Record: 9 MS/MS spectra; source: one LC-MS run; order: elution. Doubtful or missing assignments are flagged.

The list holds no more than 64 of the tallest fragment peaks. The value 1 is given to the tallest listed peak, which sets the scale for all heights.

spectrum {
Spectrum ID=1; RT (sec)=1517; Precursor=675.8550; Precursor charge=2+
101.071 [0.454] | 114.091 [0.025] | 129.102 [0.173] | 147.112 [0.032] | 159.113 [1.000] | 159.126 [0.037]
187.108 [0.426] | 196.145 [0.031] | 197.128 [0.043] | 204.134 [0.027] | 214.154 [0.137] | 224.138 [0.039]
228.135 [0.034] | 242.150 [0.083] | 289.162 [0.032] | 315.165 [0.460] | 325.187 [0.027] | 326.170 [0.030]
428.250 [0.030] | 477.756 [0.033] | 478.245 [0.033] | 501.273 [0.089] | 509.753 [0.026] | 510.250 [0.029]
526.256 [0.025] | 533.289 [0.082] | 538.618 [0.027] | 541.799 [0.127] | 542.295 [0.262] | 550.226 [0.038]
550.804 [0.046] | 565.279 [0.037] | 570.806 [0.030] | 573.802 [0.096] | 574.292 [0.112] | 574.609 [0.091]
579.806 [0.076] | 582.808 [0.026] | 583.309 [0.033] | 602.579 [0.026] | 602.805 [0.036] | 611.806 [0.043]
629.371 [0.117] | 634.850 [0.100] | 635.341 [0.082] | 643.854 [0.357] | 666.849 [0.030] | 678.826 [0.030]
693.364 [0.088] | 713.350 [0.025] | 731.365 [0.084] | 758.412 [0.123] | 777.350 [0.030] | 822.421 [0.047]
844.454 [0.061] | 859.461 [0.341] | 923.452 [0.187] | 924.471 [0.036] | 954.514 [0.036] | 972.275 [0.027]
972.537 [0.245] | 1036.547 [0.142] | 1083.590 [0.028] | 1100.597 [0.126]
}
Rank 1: SVQLTEKRM(+15.99)DK
Chance of being right: 99%
Precursor mass error: -1.4 ppm
Explained intensity: 64%
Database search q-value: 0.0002
Peak annotations: {"Q immonium": 101.071, "y1-H2O": 129.102, "y1": 147.112, "a2": 159.113, "b2": 187.108, "b3": 315.165, "b4": 428.250, "y9-CH4SO++": 550.804, "y4": 565.279, "y9-H2O++": 573.802, "y9-NH3++": 574.292, "y9++": 582.808, "y9++ 13C": 583.309, "b10++": 602.805, "y5-CH4SO": 629.371, "precursor-CH4SO++": 643.854, "precursor-H2O++": 666.849, "y5": 693.364, "y6-CH4SO": 758.412, "y6": 822.421, "y7-CH4SO": 859.461, "y7": 923.452, "y8": 1036.547}

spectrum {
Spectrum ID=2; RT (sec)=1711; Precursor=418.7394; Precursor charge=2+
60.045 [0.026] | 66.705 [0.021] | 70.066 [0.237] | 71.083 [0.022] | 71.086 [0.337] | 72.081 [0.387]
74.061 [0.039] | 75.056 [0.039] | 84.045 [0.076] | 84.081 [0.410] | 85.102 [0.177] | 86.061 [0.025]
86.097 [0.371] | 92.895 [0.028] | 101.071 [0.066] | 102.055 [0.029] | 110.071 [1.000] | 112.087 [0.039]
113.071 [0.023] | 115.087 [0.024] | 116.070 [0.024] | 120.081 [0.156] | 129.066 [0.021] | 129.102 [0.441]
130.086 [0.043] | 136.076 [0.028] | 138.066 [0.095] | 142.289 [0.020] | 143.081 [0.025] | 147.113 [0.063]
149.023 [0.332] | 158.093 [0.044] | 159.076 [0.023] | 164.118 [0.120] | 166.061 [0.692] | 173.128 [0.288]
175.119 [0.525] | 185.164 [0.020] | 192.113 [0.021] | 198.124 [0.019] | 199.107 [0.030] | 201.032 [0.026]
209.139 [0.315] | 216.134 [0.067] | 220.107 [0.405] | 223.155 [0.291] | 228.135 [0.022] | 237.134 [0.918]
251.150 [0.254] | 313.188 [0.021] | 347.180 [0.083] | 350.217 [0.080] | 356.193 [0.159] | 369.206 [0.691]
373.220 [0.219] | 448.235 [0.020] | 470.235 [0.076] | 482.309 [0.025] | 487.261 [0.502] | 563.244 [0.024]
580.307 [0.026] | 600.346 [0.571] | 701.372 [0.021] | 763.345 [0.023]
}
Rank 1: VHLNPTR
Chance of being right: 99%
Precursor mass error: -2.6 ppm
Explained intensity: 60%
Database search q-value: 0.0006
Peak annotations: {"P immonium": 70.066, "V immonium": 72.081, "T immonium": 74.061, "L/I immonium": 86.097, "H immonium": 110.071, "R-NH3 immonium": 112.087, "y1-NH3": 158.093, "y1": 175.119, "internal PT": 199.107, "a2": 209.139, "internal HL-CO": 223.155, "internal LN": 228.135, "b2": 237.134, "internal HL": 251.150, "b3": 350.217, "y3-NH3": 356.193, "y6++": 369.206, "y3": 373.220, "y4-NH3": 470.235, "y4": 487.261, "y5": 600.346}

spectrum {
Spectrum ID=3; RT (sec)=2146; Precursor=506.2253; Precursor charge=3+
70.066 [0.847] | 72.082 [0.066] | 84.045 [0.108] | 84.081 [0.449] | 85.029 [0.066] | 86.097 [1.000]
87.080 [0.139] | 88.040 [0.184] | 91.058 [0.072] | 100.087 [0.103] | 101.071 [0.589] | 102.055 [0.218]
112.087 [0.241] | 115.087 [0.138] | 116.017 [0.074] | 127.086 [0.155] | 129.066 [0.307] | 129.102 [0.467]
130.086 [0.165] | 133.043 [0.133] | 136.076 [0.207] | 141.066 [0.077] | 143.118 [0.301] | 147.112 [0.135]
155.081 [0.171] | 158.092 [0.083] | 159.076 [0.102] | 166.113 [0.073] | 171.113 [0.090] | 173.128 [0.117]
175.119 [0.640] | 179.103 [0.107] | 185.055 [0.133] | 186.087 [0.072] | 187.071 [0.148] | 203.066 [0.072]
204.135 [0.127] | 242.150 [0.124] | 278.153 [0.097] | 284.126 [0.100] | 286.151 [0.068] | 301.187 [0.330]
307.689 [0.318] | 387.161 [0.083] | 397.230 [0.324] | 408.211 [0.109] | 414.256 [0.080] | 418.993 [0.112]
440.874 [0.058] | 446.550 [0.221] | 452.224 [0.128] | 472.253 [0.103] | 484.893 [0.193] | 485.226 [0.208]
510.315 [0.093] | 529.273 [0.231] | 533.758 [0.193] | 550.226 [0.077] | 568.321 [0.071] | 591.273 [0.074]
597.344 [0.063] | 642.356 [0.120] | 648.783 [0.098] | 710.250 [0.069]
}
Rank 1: DDRYC(+57.02)ESIM(+15.99)RR
Chance of being right: 95%
Precursor mass error: -1.2 ppm
Explained intensity: 31%
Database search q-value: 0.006
Peak annotations: {"E-H2O immonium": 84.045, "L/I immonium": 86.097, "a1": 88.040, "E immonium": 102.055, "R-NH3 immonium": 112.087, "C(cam) immonium": 133.043, "Y immonium": 136.076, "y1-NH3": 158.092, "y2++": 166.113, "y1": 175.119, "a2": 203.066, "b3": 387.161, "y3-CH4SO": 414.256, "precursor-CH4SO+++": 484.893, "precursor-CH4SO+++ 13C": 485.226, "b4": 550.226, "b5": 710.250}

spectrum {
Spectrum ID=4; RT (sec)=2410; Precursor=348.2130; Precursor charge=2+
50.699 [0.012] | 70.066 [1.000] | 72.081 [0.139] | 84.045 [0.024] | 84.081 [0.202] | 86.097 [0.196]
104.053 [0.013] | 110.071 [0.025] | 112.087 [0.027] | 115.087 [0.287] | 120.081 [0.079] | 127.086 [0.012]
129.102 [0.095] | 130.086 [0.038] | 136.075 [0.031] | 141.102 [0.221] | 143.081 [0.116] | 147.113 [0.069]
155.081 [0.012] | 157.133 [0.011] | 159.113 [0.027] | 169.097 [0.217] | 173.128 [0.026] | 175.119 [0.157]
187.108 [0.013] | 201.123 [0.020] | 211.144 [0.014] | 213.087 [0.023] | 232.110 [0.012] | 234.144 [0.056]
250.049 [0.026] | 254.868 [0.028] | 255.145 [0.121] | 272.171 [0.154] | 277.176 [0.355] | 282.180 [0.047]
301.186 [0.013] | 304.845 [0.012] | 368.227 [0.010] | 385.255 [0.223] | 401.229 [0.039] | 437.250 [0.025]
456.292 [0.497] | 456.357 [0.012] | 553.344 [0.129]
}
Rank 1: AAPALPR
Chance of being right: 95%
Precursor mass error: -1.7 ppm
Explained intensity: 78%
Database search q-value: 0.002
Peak annotations: {"P immonium": 70.066, "L/I immonium": 86.097, "R-NH3 immonium": 112.087, "a2": 115.087, "internal AP-CO": 141.102, "b2": 143.081, "internal AP": 169.097, "y1": 175.119, "internal LP": 211.144, "y2-NH3": 255.145, "y2": 272.171, "y5++": 277.176, "internal PAL": 282.180, "y3-NH3": 368.227, "y3": 385.255, "y4": 456.292, "y5": 553.344}

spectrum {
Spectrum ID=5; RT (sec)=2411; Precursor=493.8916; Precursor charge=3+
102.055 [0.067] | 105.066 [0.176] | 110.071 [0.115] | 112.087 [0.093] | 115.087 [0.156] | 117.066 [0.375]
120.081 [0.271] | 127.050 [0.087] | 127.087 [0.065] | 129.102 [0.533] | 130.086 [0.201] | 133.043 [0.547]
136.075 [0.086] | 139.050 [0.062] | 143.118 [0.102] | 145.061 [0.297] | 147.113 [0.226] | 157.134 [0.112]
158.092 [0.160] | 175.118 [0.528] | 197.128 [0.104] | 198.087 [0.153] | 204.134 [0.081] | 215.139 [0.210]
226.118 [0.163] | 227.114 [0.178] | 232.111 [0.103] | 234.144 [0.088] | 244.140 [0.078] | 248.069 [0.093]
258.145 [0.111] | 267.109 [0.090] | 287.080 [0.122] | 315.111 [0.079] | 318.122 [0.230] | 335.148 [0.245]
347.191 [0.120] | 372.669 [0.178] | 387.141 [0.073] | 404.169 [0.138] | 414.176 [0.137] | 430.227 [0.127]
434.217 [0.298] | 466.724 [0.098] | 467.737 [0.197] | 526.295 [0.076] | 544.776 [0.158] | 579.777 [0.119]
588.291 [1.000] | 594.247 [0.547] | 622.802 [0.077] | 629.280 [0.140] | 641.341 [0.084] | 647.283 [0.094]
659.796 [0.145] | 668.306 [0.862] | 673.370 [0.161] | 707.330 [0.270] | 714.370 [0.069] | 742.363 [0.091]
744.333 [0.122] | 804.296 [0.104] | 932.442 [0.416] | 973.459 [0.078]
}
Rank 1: GSC(+57.02)SRPQLC(+57.02)VC(+57.02)R
Chance of being right: 99%
Precursor mass error: -0.7 ppm
Explained intensity: 57%
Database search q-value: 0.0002
Peak annotations: {"R-NH3 immonium": 112.087, "a2": 117.066, "b2-H2O": 127.050, "C(cam) immonium": 133.043, "b2": 145.061, "y1-NH3": 158.092, "y1": 175.118, "internal PQ": 226.118, "internal SR": 244.140, "internal SC(+57.02)": 248.069, "b3-H2O": 287.080, "y2-NH3": 318.122, "y2": 335.148, "internal C(+57.02)SR": 404.169, "y3": 434.217, "y7++": 466.724, "y8++": 544.776, "y9-NH3++": 579.777, "y9++": 588.291, "y4": 594.247, "y10-NH3++": 659.796, "y10++": 668.306, "y5": 707.330, "y7": 932.442}

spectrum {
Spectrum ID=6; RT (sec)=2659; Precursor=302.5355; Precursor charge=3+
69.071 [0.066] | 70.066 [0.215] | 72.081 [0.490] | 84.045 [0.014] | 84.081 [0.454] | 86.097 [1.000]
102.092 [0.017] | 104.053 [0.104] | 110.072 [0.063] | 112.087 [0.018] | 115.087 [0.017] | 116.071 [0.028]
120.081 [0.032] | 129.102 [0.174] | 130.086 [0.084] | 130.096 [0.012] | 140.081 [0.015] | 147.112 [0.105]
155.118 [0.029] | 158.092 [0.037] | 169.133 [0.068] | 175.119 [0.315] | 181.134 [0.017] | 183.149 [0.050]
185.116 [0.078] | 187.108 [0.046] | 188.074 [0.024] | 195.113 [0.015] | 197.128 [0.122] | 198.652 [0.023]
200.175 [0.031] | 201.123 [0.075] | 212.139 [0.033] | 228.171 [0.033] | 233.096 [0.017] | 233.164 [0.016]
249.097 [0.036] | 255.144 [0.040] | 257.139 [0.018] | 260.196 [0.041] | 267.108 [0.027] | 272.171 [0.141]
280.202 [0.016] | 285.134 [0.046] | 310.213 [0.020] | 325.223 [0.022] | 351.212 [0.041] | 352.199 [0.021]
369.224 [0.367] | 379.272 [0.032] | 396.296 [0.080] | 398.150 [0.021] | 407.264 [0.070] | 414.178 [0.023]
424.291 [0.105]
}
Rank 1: KVPVIPPR
Chance of being right: 99%
Precursor mass error: -1.3 ppm
Explained intensity: 74%
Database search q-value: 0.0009
Peak annotations: {"P immonium": 70.066, "V immonium": 72.081, "K-NH3 immonium": 84.081, "L/I immonium": 86.097, "R-NH3 immonium": 112.087, "y1-NH3": 158.092, "internal VP-CO": 169.133, "y1": 175.119, "y3++": 185.116, "internal PP": 195.113, "internal VP": 197.128, "a2": 200.175, "b2": 228.171, "y2-NH3": 255.144, "y2": 272.171, "internal PVI": 310.213, "b3": 325.223, "y3-H2O": 351.212, "y3-NH3": 352.199, "y3": 369.224, "a4": 396.296, "b4-NH3": 407.264, "b4": 424.291}

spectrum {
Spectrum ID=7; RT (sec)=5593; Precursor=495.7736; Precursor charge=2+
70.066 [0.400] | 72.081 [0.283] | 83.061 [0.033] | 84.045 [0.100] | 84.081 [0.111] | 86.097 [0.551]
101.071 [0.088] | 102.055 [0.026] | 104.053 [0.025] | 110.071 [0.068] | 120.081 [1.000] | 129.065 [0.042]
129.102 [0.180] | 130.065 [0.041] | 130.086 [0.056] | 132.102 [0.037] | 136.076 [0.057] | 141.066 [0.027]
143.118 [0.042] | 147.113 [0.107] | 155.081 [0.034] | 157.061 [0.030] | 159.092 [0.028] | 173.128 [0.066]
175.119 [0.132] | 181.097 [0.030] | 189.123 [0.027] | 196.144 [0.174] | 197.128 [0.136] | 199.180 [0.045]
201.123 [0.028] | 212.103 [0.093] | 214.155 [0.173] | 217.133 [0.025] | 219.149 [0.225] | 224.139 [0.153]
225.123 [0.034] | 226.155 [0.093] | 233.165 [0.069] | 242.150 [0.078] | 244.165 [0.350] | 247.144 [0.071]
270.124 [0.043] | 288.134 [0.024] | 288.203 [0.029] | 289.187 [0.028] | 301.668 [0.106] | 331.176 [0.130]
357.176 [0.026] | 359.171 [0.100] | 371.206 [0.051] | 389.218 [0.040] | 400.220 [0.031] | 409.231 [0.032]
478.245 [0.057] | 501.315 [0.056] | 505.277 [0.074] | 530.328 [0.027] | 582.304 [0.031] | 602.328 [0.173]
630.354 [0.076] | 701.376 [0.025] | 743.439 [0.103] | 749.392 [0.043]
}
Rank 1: QLFPGGFPK
Chance of being right: 99%
Precursor mass error: -0.8 ppm
Explained intensity: 63%
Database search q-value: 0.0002
Peak annotations: {"P immonium": 70.066, "Q-NH3 immonium": 84.045, "K-NH3 immonium": 84.081, "L/I immonium": 86.097, "a1": 101.071, "F immonium": 120.081, "y1-H2O": 129.102, "y1-NH3": 130.086, "y1": 147.113, "internal PG": 155.081, "internal PGG": 212.103, "a2": 214.155, "b2-H2O": 224.139, "b2-NH3": 225.123, "y2-H2O": 226.155, "b2": 242.150, "y2": 244.165, "y6++": 301.668, "internal FPGG": 359.171, "b3-H2O": 371.206, "b3": 389.218, "y5": 505.277, "b6-H2O": 582.304, "y6": 602.328, "y7": 749.392}

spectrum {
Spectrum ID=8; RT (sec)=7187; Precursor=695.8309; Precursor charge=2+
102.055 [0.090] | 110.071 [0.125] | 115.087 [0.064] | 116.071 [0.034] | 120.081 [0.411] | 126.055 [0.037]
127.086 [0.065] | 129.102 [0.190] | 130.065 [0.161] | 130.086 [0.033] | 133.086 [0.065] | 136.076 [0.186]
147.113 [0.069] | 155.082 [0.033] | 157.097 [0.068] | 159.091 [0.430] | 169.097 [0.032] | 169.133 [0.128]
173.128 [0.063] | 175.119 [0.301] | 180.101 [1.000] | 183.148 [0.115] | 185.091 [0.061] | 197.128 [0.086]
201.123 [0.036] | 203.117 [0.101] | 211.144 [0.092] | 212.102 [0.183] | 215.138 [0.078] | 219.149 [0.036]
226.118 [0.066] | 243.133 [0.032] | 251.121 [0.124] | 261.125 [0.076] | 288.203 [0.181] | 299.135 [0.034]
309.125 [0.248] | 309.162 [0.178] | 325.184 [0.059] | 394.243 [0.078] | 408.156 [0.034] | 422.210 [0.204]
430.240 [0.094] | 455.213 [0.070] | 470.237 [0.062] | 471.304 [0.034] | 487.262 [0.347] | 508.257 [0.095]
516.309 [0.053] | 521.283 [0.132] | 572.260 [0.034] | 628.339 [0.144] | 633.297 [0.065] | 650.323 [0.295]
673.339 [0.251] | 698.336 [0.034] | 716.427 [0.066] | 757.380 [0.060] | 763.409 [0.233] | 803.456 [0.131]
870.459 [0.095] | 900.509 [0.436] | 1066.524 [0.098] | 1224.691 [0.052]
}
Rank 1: IM(+15.99)PNSFIM(+15.99)MFK
Chance of being right: 45%
Competing matches: IM(+15.99)PNSFIMM(+15.99)FK, 40%
Peak annotations (top candidate): {"F immonium": 120.081, "y1-H2O": 129.102, "y1-NH3": 130.086, "y1": 147.113, "b2-CH4SO": 197.128, "b2": 261.125, "y4-CH4SO": 508.257, "y4": 572.260}

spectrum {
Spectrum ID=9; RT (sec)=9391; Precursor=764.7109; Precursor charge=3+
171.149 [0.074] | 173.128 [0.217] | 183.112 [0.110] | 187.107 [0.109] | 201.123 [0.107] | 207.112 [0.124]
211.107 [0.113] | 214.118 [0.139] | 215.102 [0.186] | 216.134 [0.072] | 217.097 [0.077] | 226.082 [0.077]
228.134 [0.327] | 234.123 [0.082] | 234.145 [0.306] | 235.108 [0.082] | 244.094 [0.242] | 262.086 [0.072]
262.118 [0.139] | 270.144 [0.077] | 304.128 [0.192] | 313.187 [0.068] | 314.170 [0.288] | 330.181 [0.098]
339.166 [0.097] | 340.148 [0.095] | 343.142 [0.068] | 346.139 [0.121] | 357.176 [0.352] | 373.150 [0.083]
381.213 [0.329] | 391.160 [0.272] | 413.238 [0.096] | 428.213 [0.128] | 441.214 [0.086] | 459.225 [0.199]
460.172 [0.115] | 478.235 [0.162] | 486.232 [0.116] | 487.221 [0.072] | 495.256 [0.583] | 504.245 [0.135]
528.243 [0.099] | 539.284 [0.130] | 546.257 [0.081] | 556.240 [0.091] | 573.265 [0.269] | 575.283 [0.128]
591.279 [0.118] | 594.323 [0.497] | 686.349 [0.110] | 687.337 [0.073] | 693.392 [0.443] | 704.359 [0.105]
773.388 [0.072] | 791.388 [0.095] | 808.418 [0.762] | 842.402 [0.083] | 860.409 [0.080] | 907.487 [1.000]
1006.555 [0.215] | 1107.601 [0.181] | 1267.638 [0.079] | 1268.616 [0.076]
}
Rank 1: INEFSISSFC(+57.02)TVVDVVNFSK
Chance of being right: 99%
Precursor mass error: -1.5 ppm
Explained intensity: 83%
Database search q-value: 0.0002
Peak annotations: {"internal SI-CO": 173.128, "internal SI-H2O": 183.112, "internal VD-CO": 187.107, "internal SI": 201.123, "internal FS-CO": 207.112, "b2-NH3": 211.107, "internal VN": 214.118, "internal VD": 215.102, "y2-H2O": 216.134, "internal FS-H2O": 217.097, "internal NE-H2O": 226.082, "b2": 228.134, "internal NF-CO": 234.123, "y2": 234.145, "internal FS": 235.108, "internal NE": 244.094, "internal C(+57.02)T": 262.086, "internal NF": 262.118, "internal VVN": 313.187, "internal VVD": 314.170, "b3-H2O": 339.166, "b3-NH3": 340.148, "b3": 357.176, "internal NEF-H2O": 373.150, "y3": 381.213, "internal NEF": 391.160, "internal VVDV": 413.238, "internal DVVN": 428.213, "b4-H2O": 486.232, "b4-NH3": 487.221, "y4": 495.256, "b4": 504.245, "b5-H2O": 573.265, "b5": 591.279, "y5": 594.323, "b6-H2O": 686.349, "b6-NH3": 687.337, "y6": 693.392, "b6": 704.359, "b7-H2O": 773.388, "b7": 791.388, "y7": 808.418, "b8-H2O": 860.409, "y8": 907.487, "y9": 1006.555, "y10": 1107.601, "y11": 1267.638}

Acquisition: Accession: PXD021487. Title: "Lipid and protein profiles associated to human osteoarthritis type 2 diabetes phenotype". Organism of origin: Homo sapiens. Recorded for this sample: material: cartilage tissue; clinical group: osteoarthritis; extract: tryptic peptide digest. Digest: trypsin. Peptides were fragmented with HCD and the spectra were recorded on Q Exactive.